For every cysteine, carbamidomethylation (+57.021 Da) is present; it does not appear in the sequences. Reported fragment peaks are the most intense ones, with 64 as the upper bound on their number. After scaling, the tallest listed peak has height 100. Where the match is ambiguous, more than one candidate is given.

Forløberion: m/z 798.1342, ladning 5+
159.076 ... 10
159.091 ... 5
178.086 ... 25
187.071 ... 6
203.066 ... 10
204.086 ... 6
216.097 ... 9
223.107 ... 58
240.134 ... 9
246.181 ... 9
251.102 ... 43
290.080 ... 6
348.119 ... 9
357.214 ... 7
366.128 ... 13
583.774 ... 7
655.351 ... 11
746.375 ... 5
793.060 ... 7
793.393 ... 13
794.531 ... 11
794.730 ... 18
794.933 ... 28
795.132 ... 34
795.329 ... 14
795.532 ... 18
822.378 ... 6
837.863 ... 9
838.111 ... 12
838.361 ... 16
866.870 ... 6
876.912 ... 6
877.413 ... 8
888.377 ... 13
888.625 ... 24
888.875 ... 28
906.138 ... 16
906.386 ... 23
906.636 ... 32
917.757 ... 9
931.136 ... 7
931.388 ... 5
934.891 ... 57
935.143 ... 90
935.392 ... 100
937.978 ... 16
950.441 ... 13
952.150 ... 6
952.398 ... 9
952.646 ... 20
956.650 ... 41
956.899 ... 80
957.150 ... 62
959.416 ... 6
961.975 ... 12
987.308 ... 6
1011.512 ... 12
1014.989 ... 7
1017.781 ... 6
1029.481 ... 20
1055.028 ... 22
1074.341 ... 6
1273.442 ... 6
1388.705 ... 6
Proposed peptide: YSDASDCHGEDSQAFCEKFSGQLNSHGCFYQQVK [0.60] or something unlisted [0.40]
Neutral mass: 3985.635 Da
Peak annotations: a2 at 223.107, y2 at 246.181, b2 at 251.102, b3-H2O at 348.119, y3-NH3 at 357.214, b3 at 366.128, y9++ at 583.774, parent-H2O^5 at 794.531, parent-NH3^5 at 794.730, parent-NH3^5 M+1 at 794.933, parent-NH3^5 M+2 at 795.132, parent-NH3^5 M+3 at 795.329, y15++ at 876.912, y15++ M+1 at 877.413, y16++ at 950.441, y26+++ at 1017.781, y8 at 1029.481

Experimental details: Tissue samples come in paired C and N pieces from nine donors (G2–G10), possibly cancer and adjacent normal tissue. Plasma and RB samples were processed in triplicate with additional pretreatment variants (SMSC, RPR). The sample: material: plasma. Protein digestion was performed with trypsin. Peptide fragmentation: HCD.